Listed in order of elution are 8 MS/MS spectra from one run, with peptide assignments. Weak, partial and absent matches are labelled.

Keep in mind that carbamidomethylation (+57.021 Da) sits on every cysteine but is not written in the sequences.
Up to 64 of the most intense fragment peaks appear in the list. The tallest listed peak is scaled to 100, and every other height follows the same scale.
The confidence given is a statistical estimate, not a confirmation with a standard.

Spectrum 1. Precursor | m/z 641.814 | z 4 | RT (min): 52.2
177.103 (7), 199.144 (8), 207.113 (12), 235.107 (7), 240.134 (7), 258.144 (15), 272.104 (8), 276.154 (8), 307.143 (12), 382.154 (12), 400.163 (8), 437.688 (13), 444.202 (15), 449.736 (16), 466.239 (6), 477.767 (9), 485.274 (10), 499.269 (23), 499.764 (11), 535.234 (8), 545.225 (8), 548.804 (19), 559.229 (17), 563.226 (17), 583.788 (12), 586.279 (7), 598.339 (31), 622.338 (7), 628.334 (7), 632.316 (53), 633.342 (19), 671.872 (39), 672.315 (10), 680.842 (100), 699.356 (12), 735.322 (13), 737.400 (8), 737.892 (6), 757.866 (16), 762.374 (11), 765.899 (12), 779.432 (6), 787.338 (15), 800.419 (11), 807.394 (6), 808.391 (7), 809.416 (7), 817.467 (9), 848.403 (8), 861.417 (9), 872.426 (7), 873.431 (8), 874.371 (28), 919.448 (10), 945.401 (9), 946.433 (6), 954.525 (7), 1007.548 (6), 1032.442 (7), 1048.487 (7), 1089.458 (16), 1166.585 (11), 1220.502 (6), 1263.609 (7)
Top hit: LNKHNPGHVVVFMGSASDIDHCK picked at isotope +2 (prob. 0.99)
Protein's organism: Nematostella vectensis | Order not fixed by the main ion series: L1-H8, C22-K23
Annotated peaks:
y2: 307.143
y7^2+: 437.688
y3: 444.202
b8^2+: 449.736
b9^2+: 499.269
b10^2+: 548.804
y4: 559.229
b11^2+: 598.339
b12^2+: 671.872
y5: 672.315
b13^2+: 737.400
b14^2+: 765.899
y6: 787.338
b15-18^2+: 800.419
b15^2+: 809.416
y7: 874.371
y8: 945.401
y9: 1032.442
y10: 1089.458
y11: 1220.502

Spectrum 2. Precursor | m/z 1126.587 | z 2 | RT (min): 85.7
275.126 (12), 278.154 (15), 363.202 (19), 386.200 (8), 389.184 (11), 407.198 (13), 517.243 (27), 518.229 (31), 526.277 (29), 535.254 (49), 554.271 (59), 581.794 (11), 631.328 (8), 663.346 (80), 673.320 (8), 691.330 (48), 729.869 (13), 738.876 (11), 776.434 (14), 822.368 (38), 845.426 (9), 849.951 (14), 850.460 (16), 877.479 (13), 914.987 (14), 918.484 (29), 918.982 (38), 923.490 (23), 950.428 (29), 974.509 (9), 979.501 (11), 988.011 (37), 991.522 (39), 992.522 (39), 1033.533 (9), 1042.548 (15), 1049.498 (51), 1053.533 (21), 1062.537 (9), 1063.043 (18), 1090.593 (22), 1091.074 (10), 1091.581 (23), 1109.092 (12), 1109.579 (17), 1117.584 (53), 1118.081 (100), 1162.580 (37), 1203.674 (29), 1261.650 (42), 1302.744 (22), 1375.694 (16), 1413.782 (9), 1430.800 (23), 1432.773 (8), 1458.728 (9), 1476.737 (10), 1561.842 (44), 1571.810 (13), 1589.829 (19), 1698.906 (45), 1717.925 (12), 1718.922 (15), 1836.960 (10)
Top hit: unknown

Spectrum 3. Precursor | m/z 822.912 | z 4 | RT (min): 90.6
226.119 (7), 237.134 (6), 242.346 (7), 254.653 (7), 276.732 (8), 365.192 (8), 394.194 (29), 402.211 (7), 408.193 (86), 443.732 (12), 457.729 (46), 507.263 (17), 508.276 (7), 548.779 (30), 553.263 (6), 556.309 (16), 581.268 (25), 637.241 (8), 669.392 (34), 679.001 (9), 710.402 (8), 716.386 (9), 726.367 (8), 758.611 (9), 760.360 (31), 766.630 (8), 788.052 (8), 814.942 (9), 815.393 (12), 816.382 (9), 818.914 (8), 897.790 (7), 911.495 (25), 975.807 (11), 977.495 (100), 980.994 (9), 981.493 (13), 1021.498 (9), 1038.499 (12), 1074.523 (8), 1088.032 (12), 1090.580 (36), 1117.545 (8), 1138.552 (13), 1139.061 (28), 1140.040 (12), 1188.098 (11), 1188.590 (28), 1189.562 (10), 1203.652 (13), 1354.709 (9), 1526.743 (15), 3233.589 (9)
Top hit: GAVHSEPHVVTVN(deam)GQHLGDVEDVSNAIEHLK (prob. 0.80)
Annotated peaks:
internal VH: 237.134
b4: 365.192
b8^2+: 408.193
b9^2+: 457.729
b10^2+: 507.263
b11-18^2+: 548.779
b6: 581.268
b20^3+: 679.001
y13-17^2+: 726.367
b22^3+: 760.360
b8: 815.393
y8: 911.495
y18^2+: 980.994
y18^2+ M+1: 981.493
y19^2+: 1038.499
y20^2+: 1088.032
y21^2+: 1138.552
y21^2+ M+1: 1139.061
b22^2+: 1140.040
y22^2+: 1188.098
y22^2+ M+1: 1188.590
b23^2+: 1189.562
y25^2+: 1354.709

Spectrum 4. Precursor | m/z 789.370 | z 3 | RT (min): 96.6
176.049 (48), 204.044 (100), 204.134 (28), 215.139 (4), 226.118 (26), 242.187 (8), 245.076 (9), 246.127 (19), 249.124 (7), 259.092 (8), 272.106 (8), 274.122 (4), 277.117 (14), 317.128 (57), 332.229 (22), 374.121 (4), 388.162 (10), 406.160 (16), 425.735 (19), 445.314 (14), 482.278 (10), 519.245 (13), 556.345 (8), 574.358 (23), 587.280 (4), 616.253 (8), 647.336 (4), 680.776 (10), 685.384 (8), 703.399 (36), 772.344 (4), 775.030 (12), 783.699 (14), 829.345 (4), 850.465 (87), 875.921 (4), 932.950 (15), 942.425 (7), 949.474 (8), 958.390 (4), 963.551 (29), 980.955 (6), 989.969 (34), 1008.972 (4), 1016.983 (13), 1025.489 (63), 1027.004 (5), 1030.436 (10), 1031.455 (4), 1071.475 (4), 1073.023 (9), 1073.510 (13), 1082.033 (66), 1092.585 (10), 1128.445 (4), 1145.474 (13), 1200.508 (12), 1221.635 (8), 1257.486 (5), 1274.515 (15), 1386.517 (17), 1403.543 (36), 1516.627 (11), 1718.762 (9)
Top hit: (carb)-CLANNREEDEEIFEELKGK (prob. 0.90)
Protein's organism: Nematostella vectensis | Order not fixed by the main ion series: G18-K19
Annotated peaks:
a1: 176.049
b1: 204.044
y2: 204.134
internal LK: 242.187
internal ED: 245.076
internal FE-28: 249.124
internal EE: 259.092
internal FE: 277.117
b2: 317.128
y3: 332.229
internal EED: 374.121
b3: 388.162
internal FEE: 406.160
y7^2+: 425.735
y4: 445.314
y8^2+: 482.278
internal EEIF: 519.245
y5-18: 556.345
y5: 574.358
b5: 616.253
y6-18: 685.384
y6: 703.399
b6: 772.344
p-17^3+: 783.699
y7: 850.465
y14^2+: 875.921
y15^2+: 932.950
y8: 963.551
y16-18^2+: 980.955
y16^2+: 989.969
y17-17^2+: 1016.983
y17^2+: 1025.489
b8: 1030.436
y18-18^2+: 1073.023
y18-17^2+: 1073.510
y18^2+: 1082.033
y9: 1092.585
b9-17: 1128.445
b9: 1145.474
y10: 1221.635
b10-17: 1257.486
b10: 1274.515
b11-17: 1386.517
b11: 1403.543
b12: 1516.627

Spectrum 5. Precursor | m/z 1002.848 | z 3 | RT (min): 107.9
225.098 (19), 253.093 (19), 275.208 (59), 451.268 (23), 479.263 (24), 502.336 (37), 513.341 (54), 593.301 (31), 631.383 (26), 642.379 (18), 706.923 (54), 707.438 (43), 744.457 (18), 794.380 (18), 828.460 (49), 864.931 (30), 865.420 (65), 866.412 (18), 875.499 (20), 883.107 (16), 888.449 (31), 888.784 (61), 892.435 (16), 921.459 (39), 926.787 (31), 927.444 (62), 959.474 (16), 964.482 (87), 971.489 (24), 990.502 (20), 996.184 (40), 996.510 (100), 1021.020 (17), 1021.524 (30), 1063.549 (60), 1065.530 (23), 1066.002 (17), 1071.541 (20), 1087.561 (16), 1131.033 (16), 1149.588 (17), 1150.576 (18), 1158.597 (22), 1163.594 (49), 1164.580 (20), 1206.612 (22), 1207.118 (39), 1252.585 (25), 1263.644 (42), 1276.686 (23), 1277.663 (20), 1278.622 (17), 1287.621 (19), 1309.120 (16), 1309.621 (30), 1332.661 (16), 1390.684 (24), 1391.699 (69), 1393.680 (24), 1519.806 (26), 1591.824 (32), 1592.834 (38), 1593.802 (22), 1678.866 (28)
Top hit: LLDHNNSAVVGTTYKDLCQMIENIKK picked at isotope +2 (prob. 0.99)
Protein's organism: Nematostella vectensis | Order not fixed by the main ion series: G11-Y14, C18-Q19
Annotated peaks:
internal DH-28: 225.098
internal DH: 253.093
y2: 275.208
a4: 451.268
b4: 479.263
y4: 502.336
b5: 593.301
y5: 631.383
y6: 744.457
b7: 794.380
b16^2+: 864.931
b8: 865.420
y7: 875.499
y23^3+: 888.449
y23^3+ M+1: 888.784
b17^2+: 921.459
y24^3+: 926.787
b9: 964.482
y16^2+: 971.489
p-18^3+: 996.184
p-17^3+: 996.510
y17^2+: 1021.020
y17^2+ M+1: 1021.524
b10: 1063.549
b19^2+: 1065.530
b20^2+: 1131.033
y20^2+: 1149.588
y9: 1163.594
y21^2+: 1206.612
y21^2+ M+1: 1207.118
y22^2+: 1263.644
y10: 1276.686
b23^2+: 1309.120
b23^2+ M+1: 1309.621
y11: 1391.699
y12: 1519.806

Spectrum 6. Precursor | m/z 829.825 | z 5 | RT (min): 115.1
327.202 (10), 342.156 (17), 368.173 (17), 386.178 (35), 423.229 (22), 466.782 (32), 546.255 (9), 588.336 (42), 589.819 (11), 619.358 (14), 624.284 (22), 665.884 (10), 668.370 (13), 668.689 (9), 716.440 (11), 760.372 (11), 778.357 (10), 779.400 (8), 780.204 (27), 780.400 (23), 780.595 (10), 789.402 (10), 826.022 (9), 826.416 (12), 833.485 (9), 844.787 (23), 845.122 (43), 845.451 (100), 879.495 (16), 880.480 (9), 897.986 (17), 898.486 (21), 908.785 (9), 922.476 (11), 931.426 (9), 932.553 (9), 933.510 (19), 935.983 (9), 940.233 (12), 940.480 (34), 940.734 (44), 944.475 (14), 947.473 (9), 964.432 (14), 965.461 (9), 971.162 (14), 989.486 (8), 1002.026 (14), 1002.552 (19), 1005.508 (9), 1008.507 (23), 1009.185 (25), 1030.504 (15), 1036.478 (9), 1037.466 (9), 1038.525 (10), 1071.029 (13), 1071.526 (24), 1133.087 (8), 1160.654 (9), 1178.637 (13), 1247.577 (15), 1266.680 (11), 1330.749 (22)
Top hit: FTHPGDYLVVEDTHPGIYVHAGFGLLEGLEYKPVGTSK picked at isotope +2 (prob. 0.90)
Protein's organism: Nematostella vectensis | Order not fixed by the main ion series: F1-H3, P4-L8, E11-H14, P15-I17, Y18-V19, G22-E27, G28-E30, P33-K38
Annotated peaks:
b3-18: 368.173
b3: 386.178
internal PGDYL: 546.255
y6: 588.336
y11^2+: 589.819
y19^3+: 668.370
y7: 716.440
p-17^5+: 826.022
y24^3+: 844.787
y24^3+ M+1: 845.122
y24^3+ M+2: 845.451
y8: 879.495
y17^2+: 897.986
y17^2+ M+1: 898.486
b8: 931.426
y18^2+: 933.510
y19^2+: 1002.026
y28^3+: 1005.508
b9: 1030.504
y29^3+: 1038.525
b19^2+: 1071.029
b19^2+ M+1: 1071.526
y21^2+: 1133.087
y11-18: 1160.654
y11: 1178.637
y24^2+: 1266.680

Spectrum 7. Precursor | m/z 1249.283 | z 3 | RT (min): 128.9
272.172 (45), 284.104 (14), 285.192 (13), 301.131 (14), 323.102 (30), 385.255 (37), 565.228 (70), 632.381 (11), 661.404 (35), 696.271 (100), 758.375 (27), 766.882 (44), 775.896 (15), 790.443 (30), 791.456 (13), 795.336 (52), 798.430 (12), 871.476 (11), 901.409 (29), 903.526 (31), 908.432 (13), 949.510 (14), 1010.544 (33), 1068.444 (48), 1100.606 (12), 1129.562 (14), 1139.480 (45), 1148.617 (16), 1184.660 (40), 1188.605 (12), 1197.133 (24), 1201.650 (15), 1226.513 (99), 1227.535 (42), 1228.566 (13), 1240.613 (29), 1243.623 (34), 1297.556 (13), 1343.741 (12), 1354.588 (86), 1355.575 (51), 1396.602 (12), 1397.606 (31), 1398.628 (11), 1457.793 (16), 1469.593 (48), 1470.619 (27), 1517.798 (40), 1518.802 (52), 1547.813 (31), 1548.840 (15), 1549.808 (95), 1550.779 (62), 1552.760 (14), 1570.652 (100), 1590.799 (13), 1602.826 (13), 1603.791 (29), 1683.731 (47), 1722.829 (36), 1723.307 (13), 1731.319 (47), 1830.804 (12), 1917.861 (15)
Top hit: LK(carb)PAFIRPFGTITAANSSFLTDGASACLVMCEEK (prob. 0.30)
Annotated peaks:
b2: 285.192
y4: 565.228
y5: 696.271
y6: 795.336
b16^2+: 871.476
y7: 908.432
b18-18^2+: 949.510
y8: 1068.444
y9: 1139.480
y10: 1226.513
p-17^3+: 1243.623
y11: 1297.556
y12: 1354.588
y13: 1469.593
y14: 1570.652
y15: 1683.731
y32-17^2+: 1722.829
y32^2+: 1731.319
y16: 1830.804
y17: 1917.861

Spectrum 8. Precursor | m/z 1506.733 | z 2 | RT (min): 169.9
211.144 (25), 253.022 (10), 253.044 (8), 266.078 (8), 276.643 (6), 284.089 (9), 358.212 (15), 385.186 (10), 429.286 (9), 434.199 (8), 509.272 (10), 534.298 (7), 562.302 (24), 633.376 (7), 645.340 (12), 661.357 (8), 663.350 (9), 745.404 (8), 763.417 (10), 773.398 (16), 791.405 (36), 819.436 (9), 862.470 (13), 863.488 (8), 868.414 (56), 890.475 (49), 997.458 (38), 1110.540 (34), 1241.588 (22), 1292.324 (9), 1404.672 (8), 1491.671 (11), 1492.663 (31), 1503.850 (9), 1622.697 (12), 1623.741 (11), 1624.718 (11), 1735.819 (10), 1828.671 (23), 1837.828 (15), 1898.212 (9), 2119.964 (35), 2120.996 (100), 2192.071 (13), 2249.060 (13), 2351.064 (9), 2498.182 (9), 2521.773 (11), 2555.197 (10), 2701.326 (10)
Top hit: VPLFGFTGAPWTLMSYMIEGGGSTNFTK picked at isotope +3 (prob. 0.90)
Protein's organism: Nematostella vectensis | Order not fixed by the main ion series: V1-G8, P10-T12, S15-Y16, G20-T24, N25-K28
Annotated peaks:
internal PLF: 358.212
internal PWT: 385.186
y4: 509.272
internal PLFGF: 562.302
internal PLFGFT: 663.350
b8: 819.436
y9: 868.414
b9: 890.475
y10: 997.458
y11: 1110.540
y12: 1241.588
y14: 1491.671
y14 M+1: 1492.663
y15: 1622.697
y16: 1735.819
y19: 2119.964

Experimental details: This one is from Nematostella vectensis. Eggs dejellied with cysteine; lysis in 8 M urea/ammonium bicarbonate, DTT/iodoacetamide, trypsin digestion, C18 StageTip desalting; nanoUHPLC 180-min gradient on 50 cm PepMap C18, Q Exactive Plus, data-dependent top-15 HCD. Peptides were generated by digestion with trypsin. For these spectra the fragmentation method was HCD.